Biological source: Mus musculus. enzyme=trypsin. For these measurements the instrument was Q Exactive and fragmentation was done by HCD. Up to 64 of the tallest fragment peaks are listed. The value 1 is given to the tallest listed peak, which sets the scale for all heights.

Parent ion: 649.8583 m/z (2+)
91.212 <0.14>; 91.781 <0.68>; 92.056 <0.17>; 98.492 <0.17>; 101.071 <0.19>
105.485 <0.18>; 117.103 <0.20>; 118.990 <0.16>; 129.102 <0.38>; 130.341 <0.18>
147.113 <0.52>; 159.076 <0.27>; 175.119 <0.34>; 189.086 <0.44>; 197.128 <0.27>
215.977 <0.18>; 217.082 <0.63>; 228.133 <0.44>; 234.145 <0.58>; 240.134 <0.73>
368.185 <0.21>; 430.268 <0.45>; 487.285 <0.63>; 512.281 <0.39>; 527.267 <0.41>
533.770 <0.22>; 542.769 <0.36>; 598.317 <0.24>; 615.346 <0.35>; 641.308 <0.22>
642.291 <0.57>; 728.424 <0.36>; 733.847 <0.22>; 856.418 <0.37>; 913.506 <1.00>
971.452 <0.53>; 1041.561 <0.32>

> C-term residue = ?
Residue: lysine (K).

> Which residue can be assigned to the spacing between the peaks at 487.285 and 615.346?
For a gap of 128.061, the match is glutamine (Q), with residue mass 128.059.

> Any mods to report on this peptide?
No.

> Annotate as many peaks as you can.
101.07 is immonium Q; 129.10 is y1-H2O; 147.11 is y1; 159.08 is b2; 197.13 is int PV; 228.13 is int VQ; 234.15 is y2; 240.13 is b3-H2O; 430.27 is y4; 487.29 is y5; 512.28 is y10-H2O++; 598.32 is y6-NH3; 615.35 is y6; 728.42 is y7; 913.51 is y9; 1041.56 is y10

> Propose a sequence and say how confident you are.
GTVQGQLQGPVSK (0.99)